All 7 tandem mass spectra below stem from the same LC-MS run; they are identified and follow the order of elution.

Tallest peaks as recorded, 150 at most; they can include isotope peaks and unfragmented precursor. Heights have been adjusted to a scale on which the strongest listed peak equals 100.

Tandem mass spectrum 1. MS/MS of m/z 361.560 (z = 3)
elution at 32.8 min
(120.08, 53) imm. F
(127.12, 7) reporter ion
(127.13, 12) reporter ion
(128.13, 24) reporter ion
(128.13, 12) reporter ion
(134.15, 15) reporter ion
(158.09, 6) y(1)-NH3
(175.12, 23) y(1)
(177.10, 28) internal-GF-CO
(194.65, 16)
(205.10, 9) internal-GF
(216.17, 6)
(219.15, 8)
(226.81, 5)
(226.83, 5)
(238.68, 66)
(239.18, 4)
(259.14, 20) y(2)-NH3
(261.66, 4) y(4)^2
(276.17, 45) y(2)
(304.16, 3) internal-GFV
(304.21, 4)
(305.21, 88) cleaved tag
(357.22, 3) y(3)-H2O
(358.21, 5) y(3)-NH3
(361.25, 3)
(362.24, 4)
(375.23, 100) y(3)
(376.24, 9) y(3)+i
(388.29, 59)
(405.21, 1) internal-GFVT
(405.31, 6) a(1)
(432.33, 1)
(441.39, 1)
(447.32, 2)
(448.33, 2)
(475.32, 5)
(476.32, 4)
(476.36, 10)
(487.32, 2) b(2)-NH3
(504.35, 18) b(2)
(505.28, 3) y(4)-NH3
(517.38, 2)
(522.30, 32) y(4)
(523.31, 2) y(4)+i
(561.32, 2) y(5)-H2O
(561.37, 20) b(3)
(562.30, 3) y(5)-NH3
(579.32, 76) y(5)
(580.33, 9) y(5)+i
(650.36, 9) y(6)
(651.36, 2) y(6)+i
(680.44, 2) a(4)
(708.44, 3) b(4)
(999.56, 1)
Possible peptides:
1. K[+304.2071]AGFVTR (prob. 85%)
2. [+304.2071]-KAGFVTR (prob. 10%)
Too few site-determining ions to place the modification firmly.
Calculated mass: 1081.6569 Da; Bond coverage: 6 of 6

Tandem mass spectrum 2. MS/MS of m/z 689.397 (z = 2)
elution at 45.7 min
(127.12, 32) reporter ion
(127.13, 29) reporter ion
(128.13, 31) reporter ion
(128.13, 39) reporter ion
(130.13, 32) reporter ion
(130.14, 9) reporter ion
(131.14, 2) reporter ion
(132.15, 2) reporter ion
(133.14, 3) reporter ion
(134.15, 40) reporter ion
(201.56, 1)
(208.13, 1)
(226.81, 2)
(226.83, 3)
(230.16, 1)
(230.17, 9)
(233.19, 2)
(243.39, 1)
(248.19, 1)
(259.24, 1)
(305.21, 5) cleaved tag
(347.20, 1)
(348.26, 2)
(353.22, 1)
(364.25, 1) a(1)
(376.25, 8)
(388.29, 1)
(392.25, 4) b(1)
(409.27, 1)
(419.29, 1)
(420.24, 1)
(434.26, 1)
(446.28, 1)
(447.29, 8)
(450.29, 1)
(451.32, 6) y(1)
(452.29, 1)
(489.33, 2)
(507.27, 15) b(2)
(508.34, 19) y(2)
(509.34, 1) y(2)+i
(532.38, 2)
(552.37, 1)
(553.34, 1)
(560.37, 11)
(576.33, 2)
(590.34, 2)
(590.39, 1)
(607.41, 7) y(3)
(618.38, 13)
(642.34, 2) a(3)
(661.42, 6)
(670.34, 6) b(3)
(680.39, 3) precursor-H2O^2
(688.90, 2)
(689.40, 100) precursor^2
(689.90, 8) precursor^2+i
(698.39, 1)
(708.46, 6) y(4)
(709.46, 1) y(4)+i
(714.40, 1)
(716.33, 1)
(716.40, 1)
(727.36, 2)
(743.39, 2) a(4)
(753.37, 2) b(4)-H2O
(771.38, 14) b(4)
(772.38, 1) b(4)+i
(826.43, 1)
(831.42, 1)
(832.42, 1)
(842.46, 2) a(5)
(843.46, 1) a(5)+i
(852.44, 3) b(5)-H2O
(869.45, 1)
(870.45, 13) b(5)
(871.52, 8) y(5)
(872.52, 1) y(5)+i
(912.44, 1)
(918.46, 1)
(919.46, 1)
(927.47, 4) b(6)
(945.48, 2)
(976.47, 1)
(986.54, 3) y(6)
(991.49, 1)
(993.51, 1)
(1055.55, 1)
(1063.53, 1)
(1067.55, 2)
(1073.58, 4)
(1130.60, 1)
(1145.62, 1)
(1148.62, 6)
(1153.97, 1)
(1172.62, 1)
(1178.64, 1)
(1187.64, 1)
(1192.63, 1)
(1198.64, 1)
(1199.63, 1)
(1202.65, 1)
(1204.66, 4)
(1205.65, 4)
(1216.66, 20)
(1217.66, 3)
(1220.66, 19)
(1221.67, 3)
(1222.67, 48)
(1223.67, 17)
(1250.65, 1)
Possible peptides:
1. [+304.2071]-SN[+0.9840]YTVGK[+304.2071] (prob. 99%)
Calculated mass: 1376.7797 Da; Bond coverage: 6 of 6

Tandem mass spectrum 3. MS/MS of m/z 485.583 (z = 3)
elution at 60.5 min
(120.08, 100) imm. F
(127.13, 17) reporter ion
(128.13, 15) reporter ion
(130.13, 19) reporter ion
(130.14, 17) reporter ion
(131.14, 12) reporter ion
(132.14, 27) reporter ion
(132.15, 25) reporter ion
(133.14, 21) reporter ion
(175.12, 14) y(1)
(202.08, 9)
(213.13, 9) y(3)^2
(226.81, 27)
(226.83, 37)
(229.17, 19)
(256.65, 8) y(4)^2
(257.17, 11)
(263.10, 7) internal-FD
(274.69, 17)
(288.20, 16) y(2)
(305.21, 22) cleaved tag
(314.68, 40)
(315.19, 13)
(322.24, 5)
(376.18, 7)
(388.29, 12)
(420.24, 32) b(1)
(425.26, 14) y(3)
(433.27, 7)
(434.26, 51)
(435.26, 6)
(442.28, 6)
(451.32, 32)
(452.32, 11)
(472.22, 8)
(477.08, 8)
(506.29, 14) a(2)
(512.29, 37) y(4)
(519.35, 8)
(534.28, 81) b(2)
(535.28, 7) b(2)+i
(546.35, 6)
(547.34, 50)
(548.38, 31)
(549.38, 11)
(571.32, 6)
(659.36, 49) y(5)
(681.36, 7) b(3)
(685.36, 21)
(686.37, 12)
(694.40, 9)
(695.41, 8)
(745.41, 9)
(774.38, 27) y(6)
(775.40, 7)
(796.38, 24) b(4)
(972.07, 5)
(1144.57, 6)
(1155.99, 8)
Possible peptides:
1. [+304.2071]-N[+0.9840]NFDFSHLR (prob. 95%)
Calculated mass: 1453.7275 Da; Bond coverage: 8 of 8

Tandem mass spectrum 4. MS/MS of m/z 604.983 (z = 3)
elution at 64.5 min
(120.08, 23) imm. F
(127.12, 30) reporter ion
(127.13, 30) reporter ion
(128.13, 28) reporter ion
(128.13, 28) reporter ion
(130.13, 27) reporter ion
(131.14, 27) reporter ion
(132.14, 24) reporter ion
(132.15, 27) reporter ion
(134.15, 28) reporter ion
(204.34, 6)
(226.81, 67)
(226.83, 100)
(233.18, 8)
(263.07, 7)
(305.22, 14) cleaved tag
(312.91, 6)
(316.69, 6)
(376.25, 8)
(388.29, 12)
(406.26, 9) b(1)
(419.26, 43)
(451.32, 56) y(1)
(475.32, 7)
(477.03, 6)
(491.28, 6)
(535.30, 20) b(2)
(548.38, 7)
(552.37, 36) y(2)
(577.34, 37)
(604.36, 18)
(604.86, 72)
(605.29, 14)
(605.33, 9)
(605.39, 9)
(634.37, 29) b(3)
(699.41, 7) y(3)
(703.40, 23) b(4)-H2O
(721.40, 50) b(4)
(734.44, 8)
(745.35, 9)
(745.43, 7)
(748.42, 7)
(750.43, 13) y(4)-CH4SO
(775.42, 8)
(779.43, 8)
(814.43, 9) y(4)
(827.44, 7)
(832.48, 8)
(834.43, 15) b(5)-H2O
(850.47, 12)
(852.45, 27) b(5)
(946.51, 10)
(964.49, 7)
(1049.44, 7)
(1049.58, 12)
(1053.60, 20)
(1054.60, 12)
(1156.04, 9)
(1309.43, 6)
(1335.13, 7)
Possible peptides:
1. [+304.2071]-TQ[+0.9840]VSMFDM[+15.9949]TK[+304.2071] (prob. 99%)
Calculated mass: 1811.9295 Da; Bond coverage: 9 of 9

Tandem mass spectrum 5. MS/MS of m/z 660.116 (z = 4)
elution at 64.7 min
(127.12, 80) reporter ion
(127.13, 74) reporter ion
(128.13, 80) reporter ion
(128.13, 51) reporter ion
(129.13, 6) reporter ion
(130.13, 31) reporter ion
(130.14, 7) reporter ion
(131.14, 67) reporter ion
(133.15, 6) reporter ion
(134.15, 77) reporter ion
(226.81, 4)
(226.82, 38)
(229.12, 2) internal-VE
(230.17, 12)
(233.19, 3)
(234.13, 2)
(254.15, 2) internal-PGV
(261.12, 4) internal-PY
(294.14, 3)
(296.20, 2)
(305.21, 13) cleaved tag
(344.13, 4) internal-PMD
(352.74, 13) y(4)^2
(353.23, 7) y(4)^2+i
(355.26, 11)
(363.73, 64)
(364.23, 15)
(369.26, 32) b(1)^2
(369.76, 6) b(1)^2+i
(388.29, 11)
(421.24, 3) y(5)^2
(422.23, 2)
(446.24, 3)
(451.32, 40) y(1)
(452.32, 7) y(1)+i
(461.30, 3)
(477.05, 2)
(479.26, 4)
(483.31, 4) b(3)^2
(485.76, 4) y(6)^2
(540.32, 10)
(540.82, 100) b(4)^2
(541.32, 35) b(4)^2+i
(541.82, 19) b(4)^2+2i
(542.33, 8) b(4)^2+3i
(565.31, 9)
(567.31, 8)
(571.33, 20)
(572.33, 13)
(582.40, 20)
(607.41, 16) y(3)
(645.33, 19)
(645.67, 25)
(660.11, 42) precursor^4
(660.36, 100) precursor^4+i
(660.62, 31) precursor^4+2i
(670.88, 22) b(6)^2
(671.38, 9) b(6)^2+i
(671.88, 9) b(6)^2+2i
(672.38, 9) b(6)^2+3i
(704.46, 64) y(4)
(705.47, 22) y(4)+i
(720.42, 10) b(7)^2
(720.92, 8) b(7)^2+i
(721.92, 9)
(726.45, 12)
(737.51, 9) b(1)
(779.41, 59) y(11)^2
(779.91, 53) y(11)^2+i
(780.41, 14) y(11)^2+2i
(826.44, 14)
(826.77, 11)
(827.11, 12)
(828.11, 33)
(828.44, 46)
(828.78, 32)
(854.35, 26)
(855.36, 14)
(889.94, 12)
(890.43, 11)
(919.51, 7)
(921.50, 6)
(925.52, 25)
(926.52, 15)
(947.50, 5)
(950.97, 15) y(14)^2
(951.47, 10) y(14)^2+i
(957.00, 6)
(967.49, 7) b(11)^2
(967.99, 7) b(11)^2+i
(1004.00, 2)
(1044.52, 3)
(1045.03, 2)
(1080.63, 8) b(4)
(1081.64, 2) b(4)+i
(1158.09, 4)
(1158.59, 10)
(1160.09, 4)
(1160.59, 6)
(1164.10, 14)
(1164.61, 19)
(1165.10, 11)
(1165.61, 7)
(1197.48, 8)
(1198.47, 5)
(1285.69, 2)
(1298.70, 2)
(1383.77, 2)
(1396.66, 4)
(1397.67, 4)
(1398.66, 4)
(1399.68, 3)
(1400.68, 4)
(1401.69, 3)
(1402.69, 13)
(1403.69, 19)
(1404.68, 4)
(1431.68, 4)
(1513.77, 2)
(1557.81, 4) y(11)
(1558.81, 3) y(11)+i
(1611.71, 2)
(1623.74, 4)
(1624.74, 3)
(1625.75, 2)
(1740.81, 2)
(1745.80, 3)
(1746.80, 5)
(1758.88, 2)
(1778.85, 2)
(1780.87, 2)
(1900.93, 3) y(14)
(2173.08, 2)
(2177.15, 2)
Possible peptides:
1. [+304.2071]-K[+304.2071]PMDPYVVEEDPGVK[+304.2071] + a sodium ion in place of a proton (+21.982 Da) (site open) (prob. 90%)

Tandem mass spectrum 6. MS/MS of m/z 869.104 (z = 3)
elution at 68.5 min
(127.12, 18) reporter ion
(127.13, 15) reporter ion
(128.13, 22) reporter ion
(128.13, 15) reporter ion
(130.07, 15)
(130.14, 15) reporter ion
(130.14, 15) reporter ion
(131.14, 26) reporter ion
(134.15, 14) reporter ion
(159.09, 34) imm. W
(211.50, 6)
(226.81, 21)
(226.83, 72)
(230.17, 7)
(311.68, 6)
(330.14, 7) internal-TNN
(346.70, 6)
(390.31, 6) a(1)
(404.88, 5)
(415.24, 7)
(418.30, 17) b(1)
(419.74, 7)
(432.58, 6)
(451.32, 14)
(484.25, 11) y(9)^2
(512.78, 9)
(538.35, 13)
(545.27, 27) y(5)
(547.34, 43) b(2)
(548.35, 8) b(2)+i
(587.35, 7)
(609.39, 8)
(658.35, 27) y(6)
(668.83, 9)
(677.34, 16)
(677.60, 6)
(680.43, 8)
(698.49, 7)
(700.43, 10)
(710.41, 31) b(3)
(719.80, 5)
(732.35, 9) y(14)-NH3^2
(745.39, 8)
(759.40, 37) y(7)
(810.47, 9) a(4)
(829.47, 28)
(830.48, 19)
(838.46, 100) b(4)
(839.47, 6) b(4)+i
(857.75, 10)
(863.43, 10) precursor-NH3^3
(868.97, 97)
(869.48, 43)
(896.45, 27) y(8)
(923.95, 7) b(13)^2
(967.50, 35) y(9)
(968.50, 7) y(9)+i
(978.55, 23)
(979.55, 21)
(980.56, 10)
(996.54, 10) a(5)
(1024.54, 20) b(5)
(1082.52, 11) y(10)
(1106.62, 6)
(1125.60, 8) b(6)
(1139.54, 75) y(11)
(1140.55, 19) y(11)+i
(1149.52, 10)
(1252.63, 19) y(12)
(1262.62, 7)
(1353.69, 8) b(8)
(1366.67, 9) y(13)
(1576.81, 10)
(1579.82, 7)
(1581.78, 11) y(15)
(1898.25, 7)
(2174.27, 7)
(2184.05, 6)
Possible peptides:
1. [+304.2071]-LEYQWTNNIGDAHTIGTRPD (prob. 99%)
Calculated mass: 2604.2893 Da; Bond coverage: 15 of 19; Cleavage: one end was not made by the enzyme

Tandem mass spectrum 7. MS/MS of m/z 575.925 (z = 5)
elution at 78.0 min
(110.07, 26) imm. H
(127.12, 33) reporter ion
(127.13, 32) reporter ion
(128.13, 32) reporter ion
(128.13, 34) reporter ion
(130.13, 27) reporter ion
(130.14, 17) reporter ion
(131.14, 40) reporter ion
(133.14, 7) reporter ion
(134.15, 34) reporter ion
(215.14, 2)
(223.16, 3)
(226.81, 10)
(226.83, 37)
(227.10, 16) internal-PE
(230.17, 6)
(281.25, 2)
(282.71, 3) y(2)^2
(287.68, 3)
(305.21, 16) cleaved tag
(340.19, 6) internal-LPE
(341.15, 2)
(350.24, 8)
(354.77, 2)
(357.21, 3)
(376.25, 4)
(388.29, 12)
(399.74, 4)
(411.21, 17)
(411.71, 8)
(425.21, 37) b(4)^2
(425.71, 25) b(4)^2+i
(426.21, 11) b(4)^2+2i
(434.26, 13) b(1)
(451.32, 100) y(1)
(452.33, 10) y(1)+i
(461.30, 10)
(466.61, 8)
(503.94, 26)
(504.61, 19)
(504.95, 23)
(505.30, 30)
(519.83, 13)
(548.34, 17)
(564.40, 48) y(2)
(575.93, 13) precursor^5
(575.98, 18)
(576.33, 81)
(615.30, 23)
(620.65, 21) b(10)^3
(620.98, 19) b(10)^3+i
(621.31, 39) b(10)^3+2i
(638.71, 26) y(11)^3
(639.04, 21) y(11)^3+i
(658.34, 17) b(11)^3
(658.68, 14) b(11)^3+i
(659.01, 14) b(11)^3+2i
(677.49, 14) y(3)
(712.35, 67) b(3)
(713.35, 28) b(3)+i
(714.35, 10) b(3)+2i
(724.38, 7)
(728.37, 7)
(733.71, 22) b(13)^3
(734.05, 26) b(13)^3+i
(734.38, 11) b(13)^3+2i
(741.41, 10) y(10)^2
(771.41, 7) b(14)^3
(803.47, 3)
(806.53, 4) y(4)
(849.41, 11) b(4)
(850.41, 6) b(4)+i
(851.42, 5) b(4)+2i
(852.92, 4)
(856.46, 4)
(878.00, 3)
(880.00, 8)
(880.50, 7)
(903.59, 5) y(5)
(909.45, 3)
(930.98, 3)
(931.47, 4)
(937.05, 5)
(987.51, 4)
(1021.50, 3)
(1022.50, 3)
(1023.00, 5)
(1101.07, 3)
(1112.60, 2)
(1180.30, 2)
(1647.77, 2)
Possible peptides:
1. [+304.2071]-EYDHIK[+304.2071]DVNDLPELLK[+304.2071] plus a sodium ion in place of a proton (+21.982 Da), site not determined (prob. 90%)

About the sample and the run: The sample was digested using trypsin. The measurements were made on Orbitrap Fusion Lumos.